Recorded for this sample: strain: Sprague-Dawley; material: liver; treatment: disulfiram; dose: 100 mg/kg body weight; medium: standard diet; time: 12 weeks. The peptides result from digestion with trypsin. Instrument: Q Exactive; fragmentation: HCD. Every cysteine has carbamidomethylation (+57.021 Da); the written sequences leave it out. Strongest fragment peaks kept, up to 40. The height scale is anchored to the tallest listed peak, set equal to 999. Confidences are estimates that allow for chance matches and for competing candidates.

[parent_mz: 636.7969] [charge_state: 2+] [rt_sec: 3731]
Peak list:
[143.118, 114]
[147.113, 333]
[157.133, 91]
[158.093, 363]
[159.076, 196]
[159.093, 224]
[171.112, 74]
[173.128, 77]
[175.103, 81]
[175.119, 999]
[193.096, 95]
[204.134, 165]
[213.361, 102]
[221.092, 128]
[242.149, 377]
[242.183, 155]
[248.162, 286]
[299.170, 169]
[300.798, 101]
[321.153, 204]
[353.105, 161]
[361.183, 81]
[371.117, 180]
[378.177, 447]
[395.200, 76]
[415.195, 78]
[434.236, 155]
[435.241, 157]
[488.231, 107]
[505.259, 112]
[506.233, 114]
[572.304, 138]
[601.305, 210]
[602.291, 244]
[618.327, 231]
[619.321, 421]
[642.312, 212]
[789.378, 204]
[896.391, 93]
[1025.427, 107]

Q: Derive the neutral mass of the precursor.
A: 1271.579 Da, the result of (m/z minus 1.00728) times 2.

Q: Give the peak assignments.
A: 147.113 y1, 248.162 y2, 505.259 y4, 642.312 y5, 789.378 y6, 395.200 y6²⁺, 371.117 b4, 896.391 b8, 1025.427 b9, 488.231 y4-NH3, 353.105 b4-H2O

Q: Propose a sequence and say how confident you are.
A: [Gln->pyro-Glu]-QDGSLFHQETK [99%]

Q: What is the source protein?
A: Kinectin 1 (Ktn1, A0A8I6A4W2), residues 191 to 201.

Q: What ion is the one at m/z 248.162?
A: Identity of m/z 248.162: y2 - the last 2 residues (TK), charge 1+.

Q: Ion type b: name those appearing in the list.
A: b4, b8 and b9.